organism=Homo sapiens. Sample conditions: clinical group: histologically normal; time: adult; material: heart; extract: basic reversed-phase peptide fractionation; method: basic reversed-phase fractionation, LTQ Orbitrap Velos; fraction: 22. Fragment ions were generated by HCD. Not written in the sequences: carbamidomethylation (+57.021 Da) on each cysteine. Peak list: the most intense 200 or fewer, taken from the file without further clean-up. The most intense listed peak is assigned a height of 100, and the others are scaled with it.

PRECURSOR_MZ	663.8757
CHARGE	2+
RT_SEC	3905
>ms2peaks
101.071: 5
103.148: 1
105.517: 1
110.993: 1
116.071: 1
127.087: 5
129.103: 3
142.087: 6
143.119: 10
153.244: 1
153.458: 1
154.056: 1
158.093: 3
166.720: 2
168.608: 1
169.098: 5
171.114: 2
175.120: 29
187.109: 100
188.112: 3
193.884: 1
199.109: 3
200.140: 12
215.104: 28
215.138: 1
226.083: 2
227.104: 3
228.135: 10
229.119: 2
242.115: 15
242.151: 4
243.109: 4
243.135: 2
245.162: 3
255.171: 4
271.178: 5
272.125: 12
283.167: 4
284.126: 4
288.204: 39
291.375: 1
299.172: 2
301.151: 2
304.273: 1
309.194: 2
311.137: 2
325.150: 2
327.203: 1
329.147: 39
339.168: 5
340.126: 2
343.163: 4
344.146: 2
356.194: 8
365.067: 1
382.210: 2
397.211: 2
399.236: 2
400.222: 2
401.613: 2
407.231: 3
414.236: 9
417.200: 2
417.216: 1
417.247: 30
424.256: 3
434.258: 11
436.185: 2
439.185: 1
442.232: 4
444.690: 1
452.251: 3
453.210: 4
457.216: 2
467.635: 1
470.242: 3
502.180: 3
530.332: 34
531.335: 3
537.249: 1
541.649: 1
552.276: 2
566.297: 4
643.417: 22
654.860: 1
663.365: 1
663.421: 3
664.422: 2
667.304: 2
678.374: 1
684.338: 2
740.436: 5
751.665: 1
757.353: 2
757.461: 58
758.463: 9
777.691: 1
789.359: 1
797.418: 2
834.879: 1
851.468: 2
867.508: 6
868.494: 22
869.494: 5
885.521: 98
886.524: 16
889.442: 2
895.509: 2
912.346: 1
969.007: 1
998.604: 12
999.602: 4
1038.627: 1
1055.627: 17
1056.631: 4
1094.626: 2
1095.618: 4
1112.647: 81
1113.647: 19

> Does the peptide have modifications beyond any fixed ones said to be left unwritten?
The answer is no.

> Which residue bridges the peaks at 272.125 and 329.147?
The spacing comes out at 57.022. That corresponds to glycine (G), residue mass 57.021.

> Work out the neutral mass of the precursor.
1325.737 Da; that is (m/z − 1.00728) times 2.

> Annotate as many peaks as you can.
175.120 -> y1 +R; 288.204 -> y2 +L; 417.247 -> y3 +E; 530.332 -> y4 +I; 643.417 -> y5 +L; 757.461 -> y6 +N; 885.521 -> y7 +Q; 998.604 -> y8 +I; 1055.627 -> y9 +G; 1112.647 -> y10 +G; 215.104 -> b2 +DV; 272.125 -> b3 +G; 329.147 -> b4 +G; 442.232 -> b5 +I; 684.338 -> b7 +QN; 797.418 -> b8 +L; 158.093 -> y1-17; 271.178 -> y2-17; 399.236 -> y3-18; 400.222 -> y3-17; 740.436 -> y6-17; 867.508 -> y7-18; 868.494 -> y7-17; 434.258 -> y7-18^2+; 1095.618 -> y10-17; 311.137 -> b4-18; 552.276 -> b6-18; 667.304 -> b7-17; 187.109 -> a2; 301.151 -> a4; 414.236 -> a5; 143.119 -> internal GI-28; 171.114 -> internal GI; 200.140 -> internal NL-28; 215.138 -> internal IE-28; 228.135 -> internal NL; 242.151 -> internal IQ; 243.109 -> internal QN; 243.135 -> internal IE; 299.172 -> internal GIQ; 327.203 -> internal VGGI; 356.194 -> internal IQN; 101.071 -> Imm-Q; 188.112 -> a2 M+1; 531.335 -> y4 M+1; 758.463 -> y6 M+1; 869.494 -> y7-17 M+1; 886.524 -> y7 M+1; 999.602 -> y8 M+1; 1056.631 -> y9 M+1; 1113.647 -> y10 M+1

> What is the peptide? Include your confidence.
DVGGIQNLIELR
Match confidence: 99%

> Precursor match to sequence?
Error +4.9 ppm vs. calculated m/z 663.8724.

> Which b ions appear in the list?
b2, b3, b4, b5, b7 and b8.

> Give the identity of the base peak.
The peak at m/z 187.109 is the ion a2, which here means the first 2 residues (DV), charge 1+, minus CO.

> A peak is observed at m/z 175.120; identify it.
m/z 175.120 is y1: the last residue (R), charge 1+.